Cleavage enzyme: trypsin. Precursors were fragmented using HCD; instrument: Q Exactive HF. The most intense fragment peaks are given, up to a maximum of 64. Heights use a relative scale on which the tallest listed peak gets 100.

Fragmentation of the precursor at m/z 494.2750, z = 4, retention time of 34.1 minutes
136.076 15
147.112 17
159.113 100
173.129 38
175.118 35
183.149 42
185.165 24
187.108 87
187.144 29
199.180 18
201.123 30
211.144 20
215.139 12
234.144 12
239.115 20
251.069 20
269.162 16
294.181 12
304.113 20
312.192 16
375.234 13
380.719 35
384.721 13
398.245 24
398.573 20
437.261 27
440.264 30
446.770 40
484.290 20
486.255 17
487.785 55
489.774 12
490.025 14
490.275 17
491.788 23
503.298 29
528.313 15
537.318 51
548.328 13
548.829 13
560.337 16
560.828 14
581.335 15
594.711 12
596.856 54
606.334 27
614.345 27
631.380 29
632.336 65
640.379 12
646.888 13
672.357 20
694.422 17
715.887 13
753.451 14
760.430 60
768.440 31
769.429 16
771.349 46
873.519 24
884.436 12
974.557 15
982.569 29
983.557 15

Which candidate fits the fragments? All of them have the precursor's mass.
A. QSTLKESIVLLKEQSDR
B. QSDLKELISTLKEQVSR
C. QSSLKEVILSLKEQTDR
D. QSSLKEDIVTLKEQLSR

Option D.

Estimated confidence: near certain
Explained peaks:
mz,ion
175.118,y1
375.234,y3
380.719,y6++
437.261,y7++
486.255,internal-LKED
487.785,y8++
489.774,precursor-H2O++++
490.025,precursor-NH3++++
490.275,precursor-NH3++++ iso1
503.298,y4
528.313,y9-H2O++
537.318,y9++
632.336,y5
760.430,y6
771.349,b7-NH3
873.519,y7
884.436,b8-NH3
974.557,y8
Looks chimeric with: SVVPITLHAIAAASK, charge 3, m/z 493.30; its peaks: y1 147.112, b2 187.108, y2 234.144, y6 560.337, y7 631.380, y8 768.440, y10 982.569